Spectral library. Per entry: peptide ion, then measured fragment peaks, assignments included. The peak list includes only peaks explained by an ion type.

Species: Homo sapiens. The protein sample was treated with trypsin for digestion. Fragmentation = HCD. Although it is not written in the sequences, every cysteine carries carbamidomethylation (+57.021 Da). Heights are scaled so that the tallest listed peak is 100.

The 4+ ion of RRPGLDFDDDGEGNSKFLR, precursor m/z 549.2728
120.081=23 imm F
158.093=5 y1-NH3
175.119=40 y1
273.671=4 y4-NH3^2
288.204=15 y2
325.702=17 y5^2
348.202=73 b6^2
411.234=28 y7^2
435.272=85 y3
479.249=42 b8^2
504.270=17 y9^2
528.258=5 b9-NH3^2
536.763=60 b9^2
544.769=28 precursor-H2O^4
545.020=53 precursor-NH3^4
545.269=53 precursor-NH3^4 iso1
546.345=5 y4-NH3
561.780=6 y10^2
562.284=6 y10^2 iso1
563.362=43 y4
585.769=4 b10-NH3^2
594.276=91 b10^2
614.282=7 b11-NH3^2
619.297=7 y11^2
619.799=7 y11^2 iso1
622.787=100 b11^2
650.402=37 y5
678.368=17 b6-NH3
687.309=51 b12^2
715.817=35 b13^2
716.325=38 b13^2 iso1
750.334=16 y13^2
772.843=26 b14^2
804.435=21 y7-NH3
821.465=39 y7
880.398=6 b16^2
950.495=5 y8
1007.529=5 y9
ID confidence: high

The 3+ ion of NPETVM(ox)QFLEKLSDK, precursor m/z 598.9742
120.082=60 imm F
129.103=40 y1-H2O
130.087=16 y1-NH3
147.114=27 y1
195.078=30 b2-NH3
199.109=10 internal-PE-CO
212.104=21 b2
227.104=14 internal-PE
262.141=11 y2
324.121=13 b3-NH3
349.173=20 y3
462.259=23 y4
490.281=10 y8^2
545.303=13 y9-H2O^2
545.796=24 y9-NH3^2
554.311=10 y9^2
560.959=70 y14^3
590.356=24 y5
595.827=30 y10-CH4SO^2
627.827=100 y10^2
645.362=12 y11-CH4SO^2
677.363=22 y11^2
695.887=20 y12-CH4SO^2
719.394=43 y6
727.886=49 y12^2
783.409=23 y13-H2O^2
792.412=14 y13^2
792.913=18 y13^2 iso1
832.484=41 y7
840.934=13 y14^2
979.553=23 y8
1090.583=10 y9-NH3
1107.611=11 y9
ID confidence: high